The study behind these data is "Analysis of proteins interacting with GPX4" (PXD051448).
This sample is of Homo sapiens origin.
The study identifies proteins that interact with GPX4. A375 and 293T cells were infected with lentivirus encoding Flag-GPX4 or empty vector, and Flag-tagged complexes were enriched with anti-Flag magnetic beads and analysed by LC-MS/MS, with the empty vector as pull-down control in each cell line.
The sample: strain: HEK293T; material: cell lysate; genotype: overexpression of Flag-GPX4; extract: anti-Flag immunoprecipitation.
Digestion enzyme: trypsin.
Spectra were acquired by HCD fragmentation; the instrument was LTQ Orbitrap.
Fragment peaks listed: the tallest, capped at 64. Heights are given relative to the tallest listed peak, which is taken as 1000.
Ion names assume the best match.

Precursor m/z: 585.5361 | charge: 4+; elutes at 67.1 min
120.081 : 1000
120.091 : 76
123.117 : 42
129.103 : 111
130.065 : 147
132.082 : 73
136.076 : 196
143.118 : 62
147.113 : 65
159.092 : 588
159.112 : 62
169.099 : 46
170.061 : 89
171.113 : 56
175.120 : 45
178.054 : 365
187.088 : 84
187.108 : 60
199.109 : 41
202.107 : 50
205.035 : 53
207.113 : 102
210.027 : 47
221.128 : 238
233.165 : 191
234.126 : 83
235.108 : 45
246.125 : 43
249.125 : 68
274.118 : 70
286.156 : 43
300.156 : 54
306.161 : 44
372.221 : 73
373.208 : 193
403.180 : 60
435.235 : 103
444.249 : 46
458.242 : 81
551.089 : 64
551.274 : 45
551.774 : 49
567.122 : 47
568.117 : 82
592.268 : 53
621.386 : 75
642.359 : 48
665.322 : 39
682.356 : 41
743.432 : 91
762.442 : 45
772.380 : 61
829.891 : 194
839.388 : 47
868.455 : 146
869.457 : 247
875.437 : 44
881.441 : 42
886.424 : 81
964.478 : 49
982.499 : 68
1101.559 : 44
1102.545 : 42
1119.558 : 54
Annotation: none
Best candidate: unassigned